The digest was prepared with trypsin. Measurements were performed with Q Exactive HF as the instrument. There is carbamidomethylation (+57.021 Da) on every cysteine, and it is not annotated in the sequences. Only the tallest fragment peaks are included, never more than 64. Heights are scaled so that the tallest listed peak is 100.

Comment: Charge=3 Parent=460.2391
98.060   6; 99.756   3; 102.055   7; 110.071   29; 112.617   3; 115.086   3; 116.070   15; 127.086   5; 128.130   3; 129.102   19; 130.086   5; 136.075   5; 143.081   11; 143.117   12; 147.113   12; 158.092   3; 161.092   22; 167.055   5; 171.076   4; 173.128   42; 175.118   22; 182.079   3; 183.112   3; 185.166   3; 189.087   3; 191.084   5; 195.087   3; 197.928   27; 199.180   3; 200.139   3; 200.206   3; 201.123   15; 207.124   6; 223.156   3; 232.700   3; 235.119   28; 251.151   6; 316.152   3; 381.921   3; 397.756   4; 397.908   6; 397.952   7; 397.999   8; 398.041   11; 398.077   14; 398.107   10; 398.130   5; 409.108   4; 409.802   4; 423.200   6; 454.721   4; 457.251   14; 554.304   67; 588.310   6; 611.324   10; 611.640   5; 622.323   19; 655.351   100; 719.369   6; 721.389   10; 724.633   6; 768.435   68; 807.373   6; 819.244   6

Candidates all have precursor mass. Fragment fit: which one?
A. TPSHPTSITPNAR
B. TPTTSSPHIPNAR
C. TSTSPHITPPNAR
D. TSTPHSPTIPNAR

C
Count of matched b and y ions: 3 for A, 2 for B, 6 for C and 4 for D.

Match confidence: 99%
Assignments: 110.071 (Imm-H), 158.092 (y1-NH3), 161.092 (a2), 171.076 (b2-H2O), 175.118 (y1), 189.087 (b2), 207.124 (int PH-CO), 223.156 (int HI-CO), 235.119 (int PH), 251.151 (int HI), 423.200 (int TSPH), 457.251 (y4), 554.304 (y5), 655.351 (y6), 768.435 (y7)